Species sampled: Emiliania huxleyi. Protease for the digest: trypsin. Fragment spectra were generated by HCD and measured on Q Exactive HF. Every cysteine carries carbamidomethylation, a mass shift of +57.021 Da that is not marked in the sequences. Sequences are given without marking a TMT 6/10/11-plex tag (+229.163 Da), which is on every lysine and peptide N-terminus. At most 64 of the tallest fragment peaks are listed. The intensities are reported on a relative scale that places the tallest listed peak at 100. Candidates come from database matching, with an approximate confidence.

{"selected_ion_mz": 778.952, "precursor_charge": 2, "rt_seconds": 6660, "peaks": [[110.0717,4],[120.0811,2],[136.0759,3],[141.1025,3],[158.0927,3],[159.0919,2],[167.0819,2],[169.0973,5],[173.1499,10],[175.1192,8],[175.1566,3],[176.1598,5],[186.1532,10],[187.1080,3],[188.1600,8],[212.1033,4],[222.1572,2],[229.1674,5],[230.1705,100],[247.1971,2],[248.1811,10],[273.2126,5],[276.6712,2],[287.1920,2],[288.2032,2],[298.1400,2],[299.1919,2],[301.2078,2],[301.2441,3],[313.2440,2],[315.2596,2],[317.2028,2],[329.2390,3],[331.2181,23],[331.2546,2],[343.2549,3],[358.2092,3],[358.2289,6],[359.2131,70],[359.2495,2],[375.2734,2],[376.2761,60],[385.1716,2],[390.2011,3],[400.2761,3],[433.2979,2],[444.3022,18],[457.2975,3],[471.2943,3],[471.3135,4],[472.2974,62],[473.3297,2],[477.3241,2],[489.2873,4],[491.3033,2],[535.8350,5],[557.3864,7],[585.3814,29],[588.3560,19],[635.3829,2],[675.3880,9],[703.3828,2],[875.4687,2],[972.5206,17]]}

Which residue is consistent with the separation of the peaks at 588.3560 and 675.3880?
The interval measures 87.0320 and matches serine (S), residue mass 87.0320.

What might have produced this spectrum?
ELLPAESPDK
How sure: 99%

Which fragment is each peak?
376.2761	y1
491.3033	y2
588.3560	y3
675.3880	y4
875.4687	y6
972.5206	y7
359.2131	b1
472.2974	b2
585.3814	b3
359.2495	y1-NH3
331.2181	a1
444.3022	a2
557.3864	a3
141.1025	PA-CO internal
169.0973	PA internal
298.1400	PAE internal
385.1716	PAES internal
230.1705	intact tag

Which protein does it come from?
Uncharacterized protein (EMIHUDRAFT_106019, R1BFX6), residues 103 to 112.

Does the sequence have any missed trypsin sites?
Zero.

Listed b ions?
b1, b2 and b3.